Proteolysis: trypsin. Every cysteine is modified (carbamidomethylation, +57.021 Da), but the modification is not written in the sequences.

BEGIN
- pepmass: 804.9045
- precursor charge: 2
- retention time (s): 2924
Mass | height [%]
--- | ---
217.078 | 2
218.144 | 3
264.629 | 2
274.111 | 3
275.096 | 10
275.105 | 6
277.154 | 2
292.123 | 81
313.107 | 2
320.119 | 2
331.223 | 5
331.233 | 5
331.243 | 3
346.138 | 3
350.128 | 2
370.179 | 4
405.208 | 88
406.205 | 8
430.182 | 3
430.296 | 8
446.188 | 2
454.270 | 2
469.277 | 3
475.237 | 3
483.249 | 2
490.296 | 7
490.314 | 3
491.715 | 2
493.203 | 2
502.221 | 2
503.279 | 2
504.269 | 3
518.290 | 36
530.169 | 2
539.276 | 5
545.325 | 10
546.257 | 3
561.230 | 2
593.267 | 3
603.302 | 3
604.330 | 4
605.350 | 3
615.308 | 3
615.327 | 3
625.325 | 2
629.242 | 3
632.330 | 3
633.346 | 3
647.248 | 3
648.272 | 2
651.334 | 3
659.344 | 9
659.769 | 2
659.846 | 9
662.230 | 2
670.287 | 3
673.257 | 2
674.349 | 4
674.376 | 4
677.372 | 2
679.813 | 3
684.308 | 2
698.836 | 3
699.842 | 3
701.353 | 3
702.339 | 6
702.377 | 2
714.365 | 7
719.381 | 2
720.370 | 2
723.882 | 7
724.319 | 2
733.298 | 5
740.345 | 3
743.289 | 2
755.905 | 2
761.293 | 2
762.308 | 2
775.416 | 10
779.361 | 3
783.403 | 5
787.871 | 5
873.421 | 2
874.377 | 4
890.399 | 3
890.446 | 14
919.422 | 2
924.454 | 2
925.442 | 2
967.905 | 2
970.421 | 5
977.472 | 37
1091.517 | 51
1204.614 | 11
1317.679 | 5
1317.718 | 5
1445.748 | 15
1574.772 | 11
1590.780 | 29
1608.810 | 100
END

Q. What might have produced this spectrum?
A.
#1 YQLINSDTEDVLAK (0.98)

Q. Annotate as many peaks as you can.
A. 331.233 y3, 430.296 y4, 545.325 y5, 674.376 y6, 775.416 y7, 890.446 y8, 977.472 y9, 1091.517 y10, 546.257 y10^2, 1204.614 y11, 1317.679 y12, 659.344 y12^2, 1445.748 y13, 292.123 b2, 405.208 b3, 518.290 b4, 632.330 b5, 719.381 b6, 873.421 y8-NH3, 714.365 y13-H2O^2, 275.105 b2-NH3, 615.308 b5-NH3, 701.353 b6-H2O, 702.339 b6-NH3, 490.296 a4, 1608.810 p, 469.277 QLIN internal, 659.846 y12^2 13C

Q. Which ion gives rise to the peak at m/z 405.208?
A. m/z 405.208: b3, the first 3 residues (YQL), charge 1+.

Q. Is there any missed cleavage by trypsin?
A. Missed cleavages: none.

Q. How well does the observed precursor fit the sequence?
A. Calculation gives m/z 804.9094, hence an error of -6.1 ppm.